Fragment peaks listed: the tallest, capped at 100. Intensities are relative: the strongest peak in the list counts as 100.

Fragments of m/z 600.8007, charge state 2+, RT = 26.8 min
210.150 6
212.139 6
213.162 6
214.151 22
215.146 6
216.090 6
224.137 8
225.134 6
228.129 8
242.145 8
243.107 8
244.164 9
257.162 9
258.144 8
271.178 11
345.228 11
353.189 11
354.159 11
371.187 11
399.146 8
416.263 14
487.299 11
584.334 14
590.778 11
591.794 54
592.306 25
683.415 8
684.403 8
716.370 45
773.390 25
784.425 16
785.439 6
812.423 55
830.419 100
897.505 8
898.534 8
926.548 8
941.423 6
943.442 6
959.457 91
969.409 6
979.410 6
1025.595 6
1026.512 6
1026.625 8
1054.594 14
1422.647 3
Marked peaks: 830.419 (y10), 959.457 (y11), 591.794 (precursor-H2O 2+), 716.370 (y8), 773.390 (y9), 214.151 (a2), 416.263 (y4), 271.178 (y2-NH3), 345.228 (y3), 353.189 (b3-H2O), 371.187 (b3), 487.299 (y5), 224.137 (b2-H2O)
Peptide candidates:
1. QIEGGDGGAAGIR | firm, 99%
Mods: none; Formula: C48H81N17O19; Share of listed intensity explained: 56%; Backbone bonds with an ion: 7 of 12; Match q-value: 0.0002; Source protein: PDZ domain-containing protein (GSONMT00015551001, A0A060Z9G7); Residues: 275-287; Organism: Oncorhynchus mykiss; Precursor neutral mass: 1199.587 Da; Order not fixed by the main ion series: Q1-I2, D6-G8, G11-R13

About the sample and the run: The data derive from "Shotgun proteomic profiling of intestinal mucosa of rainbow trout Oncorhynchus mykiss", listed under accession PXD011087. Origin (species): Oncorhynchus mykiss. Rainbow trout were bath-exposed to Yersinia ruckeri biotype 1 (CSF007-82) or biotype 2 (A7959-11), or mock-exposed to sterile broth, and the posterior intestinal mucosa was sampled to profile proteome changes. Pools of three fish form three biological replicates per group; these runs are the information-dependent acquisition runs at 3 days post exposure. The proteins underwent trypsin digestion. Instrument for these spectra: TripleTOF 5600.